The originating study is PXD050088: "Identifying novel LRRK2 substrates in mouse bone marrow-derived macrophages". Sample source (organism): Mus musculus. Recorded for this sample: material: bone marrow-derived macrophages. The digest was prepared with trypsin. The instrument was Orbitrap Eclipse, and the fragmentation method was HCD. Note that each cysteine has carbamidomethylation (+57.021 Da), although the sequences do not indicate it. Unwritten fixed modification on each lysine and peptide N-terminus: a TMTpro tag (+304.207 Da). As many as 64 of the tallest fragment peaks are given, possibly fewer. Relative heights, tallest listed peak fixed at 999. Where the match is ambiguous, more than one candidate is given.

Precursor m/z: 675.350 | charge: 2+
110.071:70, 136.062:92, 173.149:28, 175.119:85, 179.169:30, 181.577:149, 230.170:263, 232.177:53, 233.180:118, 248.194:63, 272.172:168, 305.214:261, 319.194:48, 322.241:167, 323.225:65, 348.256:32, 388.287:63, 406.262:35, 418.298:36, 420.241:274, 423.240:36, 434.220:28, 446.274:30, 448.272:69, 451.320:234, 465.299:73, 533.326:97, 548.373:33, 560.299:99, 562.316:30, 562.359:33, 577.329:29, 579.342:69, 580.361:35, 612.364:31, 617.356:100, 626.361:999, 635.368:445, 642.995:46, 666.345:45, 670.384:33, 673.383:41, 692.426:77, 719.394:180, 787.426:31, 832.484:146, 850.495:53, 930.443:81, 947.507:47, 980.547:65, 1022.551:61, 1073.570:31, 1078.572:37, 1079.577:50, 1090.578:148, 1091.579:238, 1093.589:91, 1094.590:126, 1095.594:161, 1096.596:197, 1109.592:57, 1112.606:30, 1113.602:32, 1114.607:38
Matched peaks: 110.071 = H immonium | 175.119 = y1 | 272.172 = y2 | 305.214 = whole tag | 418.298 = b1 | 533.326 = b2 | 626.361 = p-H3PO4++ | 666.345 = p-H2O++ | 670.384 = b3 | 719.394 = y6-H3PO4 | 980.547 = b6-H3PO4
Best candidate: LDHQLS[Phospho]PR [very likely, 95%]
Modified residues: phosphorylation on S6
Formula: C49[13C]7H94N15[15N]2O19P
Theoretical neutral mass: 1348.6825 Da
Matched intensity: 30%
Bond coverage: 5 of 7
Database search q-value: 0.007
Protein's organism: Mus musculus
Observed mass: 1348.685 Da